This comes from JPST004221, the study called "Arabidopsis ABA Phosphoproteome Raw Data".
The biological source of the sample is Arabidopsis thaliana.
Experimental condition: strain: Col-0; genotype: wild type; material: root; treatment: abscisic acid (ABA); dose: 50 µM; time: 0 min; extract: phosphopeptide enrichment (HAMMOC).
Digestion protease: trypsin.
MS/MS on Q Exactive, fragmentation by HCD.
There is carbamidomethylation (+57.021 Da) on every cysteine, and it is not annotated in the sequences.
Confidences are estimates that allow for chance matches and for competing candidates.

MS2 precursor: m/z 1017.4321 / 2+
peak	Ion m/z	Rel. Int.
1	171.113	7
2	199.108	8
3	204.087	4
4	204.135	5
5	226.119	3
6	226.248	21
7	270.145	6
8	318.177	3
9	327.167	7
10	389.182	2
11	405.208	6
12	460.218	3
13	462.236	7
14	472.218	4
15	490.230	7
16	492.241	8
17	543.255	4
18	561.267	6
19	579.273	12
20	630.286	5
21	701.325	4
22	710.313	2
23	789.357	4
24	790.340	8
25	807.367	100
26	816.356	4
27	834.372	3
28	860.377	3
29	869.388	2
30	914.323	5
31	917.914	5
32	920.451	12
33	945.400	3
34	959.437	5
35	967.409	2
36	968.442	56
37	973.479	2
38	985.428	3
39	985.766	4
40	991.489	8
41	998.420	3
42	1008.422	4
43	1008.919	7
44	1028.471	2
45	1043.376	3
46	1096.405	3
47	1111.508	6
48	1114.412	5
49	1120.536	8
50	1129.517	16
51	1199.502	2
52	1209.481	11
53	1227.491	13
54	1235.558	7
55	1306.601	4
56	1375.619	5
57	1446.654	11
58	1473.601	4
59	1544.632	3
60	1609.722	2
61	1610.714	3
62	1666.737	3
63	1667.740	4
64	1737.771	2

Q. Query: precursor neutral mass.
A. The expression (m/z − 1.00728) × 2 evaluates to 2032.850 Da.

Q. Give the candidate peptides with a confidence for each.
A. TPAGYAS[Phospho]ADEALPMSSSNGK (99%)

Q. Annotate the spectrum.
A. y2 = 204.135, y3 = 318.177, y4 = 405.208, y5 = 492.241, y6 = 579.273, y7 = 710.313, y8 = 807.367, y9 = 920.451, y10 = 991.489, y11 = 1120.536, y12 = 1235.558, y13 = 1306.601, y14 = 1473.601, y15 = 1544.632, b2 = 199.108, b3 = 270.145, b4 = 327.167, b5 = 490.230, b6 = 561.267, b9 = 914.323, b10 = 1043.376, b11 = 1114.412, b12 = 1227.491, y8-H2O = 789.357, y8-NH3 = 790.340, y10-H2O = 973.479, y14-H3PO4 = 1375.619, y15-H3PO4 = 1446.654, y16-H3PO4 = 1609.722, y17-H3PO4 = 1666.737, y18-H3PO4 = 1737.771, y18-H3PO4++ = 869.388, y19-H3PO4++ = 917.914, b5-H2O = 472.218, b6-H2O = 543.255, b7-H3PO4 = 630.286, b8-H3PO4 = 701.325, b9-H3PO4 = 816.356, b10-H3PO4 = 945.400, b11-H2O = 1096.405, b12-H3PO4 = 1129.517, b12-H2O = 1209.481, a2 = 171.113, a5 = 462.236, a12 = 1199.502, p-H3PO4++ = 968.442, p-H2O++ = 1008.422, p-NH3++ = 1008.919, int PAG = 226.119, int PAGY = 389.182, int PAGYA = 460.218, y16-H3PO4 M+1 = 1610.714, y17-H3PO4 M+1 = 1667.740